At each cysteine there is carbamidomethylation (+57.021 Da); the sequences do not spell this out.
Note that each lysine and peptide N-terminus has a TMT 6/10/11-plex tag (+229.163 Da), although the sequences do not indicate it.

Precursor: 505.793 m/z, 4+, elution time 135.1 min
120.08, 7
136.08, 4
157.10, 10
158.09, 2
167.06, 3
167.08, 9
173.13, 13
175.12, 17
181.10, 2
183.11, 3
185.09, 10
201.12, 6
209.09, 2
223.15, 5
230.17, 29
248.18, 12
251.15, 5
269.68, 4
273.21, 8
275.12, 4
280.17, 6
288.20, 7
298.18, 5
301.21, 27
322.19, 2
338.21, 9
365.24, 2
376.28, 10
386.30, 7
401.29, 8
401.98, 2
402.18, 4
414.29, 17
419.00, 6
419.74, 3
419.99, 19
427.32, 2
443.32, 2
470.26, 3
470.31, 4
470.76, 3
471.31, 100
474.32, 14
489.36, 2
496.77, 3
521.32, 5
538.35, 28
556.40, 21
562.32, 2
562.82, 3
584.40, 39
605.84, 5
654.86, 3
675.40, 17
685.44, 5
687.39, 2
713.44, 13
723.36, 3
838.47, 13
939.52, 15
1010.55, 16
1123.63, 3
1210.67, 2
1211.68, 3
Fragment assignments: imm. Y = 136.08; PS-CO internal = 157.10; y1-NH3 = 158.09; PS-H2O internal = 167.08; SL-CO internal = 173.13; y1 = 175.12; SL-H2O internal = 183.11; PS internal = 185.09; SL internal = 201.12; HI-CO internal = 223.15; cleaved tag = 230.17; HI internal = 251.15; y4^2 = 269.68; a1 = 273.21; HH internal = 275.12; PSL-H2O internal = 280.17; y2 = 288.20; PSL internal = 298.18; b1 = 301.21; y5^2 = 338.21; a2 = 386.30; y3 = 401.29; TYH internal = 402.18; b2 = 414.29; y6^2 = 419.74; a3 = 443.32; y7^2 = 470.26; y7^2 13C = 470.76; b3 = 471.31; y8-H2O^2 = 496.77; y4-NH3 = 521.32; y4 = 538.35; a4 = 556.40; y9^2 = 562.32; b4 = 584.40; y10^2 = 605.84; y5 = 675.40; a5 = 685.44; b5 = 713.44; y6 = 838.47; y7 = 939.52; y8 = 1010.55; y9 = 1123.63; y10 = 1210.67
What it could be:
1) AIGIEPSLATYHHIIR: 99%
Chemical formula: C90[13C]4H151N24[15N]O24 | Cleavages seen: 15 of 15 | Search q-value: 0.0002 | Source protein: Small ribosomal subunit protein mS39 (PTCD3, Q96EY7) | Residues: 362-377 | Order not shown by the fragments: none

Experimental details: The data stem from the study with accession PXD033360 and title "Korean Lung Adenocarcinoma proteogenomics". organism=Homo sapiens. Sample conditions: material: lung tissue; clinical group: never-smoker lung adenocarcinoma without EGFR or ALK alteration; extract: tryptic peptides, high-pH reversed-phase fraction, global proteome; fraction: 9. The protease here was trypsin. Note that the data were acquired on Q Exactive with HCD fragmentation.